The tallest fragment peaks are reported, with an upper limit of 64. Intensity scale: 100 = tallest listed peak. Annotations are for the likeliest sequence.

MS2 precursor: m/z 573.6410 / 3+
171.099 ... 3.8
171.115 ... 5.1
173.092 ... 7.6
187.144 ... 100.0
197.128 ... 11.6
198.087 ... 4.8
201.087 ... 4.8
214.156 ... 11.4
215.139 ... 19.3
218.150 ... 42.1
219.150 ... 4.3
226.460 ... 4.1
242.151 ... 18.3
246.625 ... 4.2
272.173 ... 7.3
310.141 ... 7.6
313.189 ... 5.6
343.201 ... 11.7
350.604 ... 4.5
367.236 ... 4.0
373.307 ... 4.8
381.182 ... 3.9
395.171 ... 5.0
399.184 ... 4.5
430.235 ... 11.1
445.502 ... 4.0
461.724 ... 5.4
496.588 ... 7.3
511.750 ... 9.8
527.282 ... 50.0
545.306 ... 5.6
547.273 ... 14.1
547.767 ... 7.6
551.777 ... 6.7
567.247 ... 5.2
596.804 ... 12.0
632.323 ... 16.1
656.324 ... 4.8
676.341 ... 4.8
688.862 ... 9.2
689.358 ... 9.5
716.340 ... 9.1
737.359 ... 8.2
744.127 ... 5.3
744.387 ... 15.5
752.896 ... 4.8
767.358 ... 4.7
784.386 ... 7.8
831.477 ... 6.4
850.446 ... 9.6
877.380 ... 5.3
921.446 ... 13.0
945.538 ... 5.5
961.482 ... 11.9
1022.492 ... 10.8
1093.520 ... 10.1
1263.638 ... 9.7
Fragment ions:
int. AV	171.115
int. AT	173.092
a2	187.144
b2-H2O	197.128
int. LQ-CO	214.156
b2	215.139
y2	218.150
int. LQ	242.151
int. PPD	310.141
int. QLA	313.189
b3	343.201
int. HQE	395.171
y4	430.235
y9^2+	511.750
y5	527.282
y10^2+	547.273
y11^2+	596.804
y12^2+	632.323
y6	656.324
y13^2+	688.862
y13^2+ 13C	689.358
y14-NH3^2+	744.387
y14^2+	752.896
y7-NH3	767.358
y7	784.386
y8	921.446
y9	1022.492
y10	1093.520
y12	1263.638
Suggested sequence: TLQLAVATHQEPPDAK
Estimated confidence: 99%
Modifications: none
Formula: C75H123N21O25
Calculated mass: 1717.8999 Da
Matched intensity: 74%
Protein match: Dedicator of cytokinesis protein 8 (Dock8, Q8C147)
Organism: Mus musculus
Observed mass: 1717.901 Da
Residues the ladder does not order: T1-L2, P13-D14, A15-K16

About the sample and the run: organism=Mus musculus. Proteolysis was carried out with trypsin. Peptides were fragmented with HCD and the spectra were recorded on Orbitrap Exploris 480.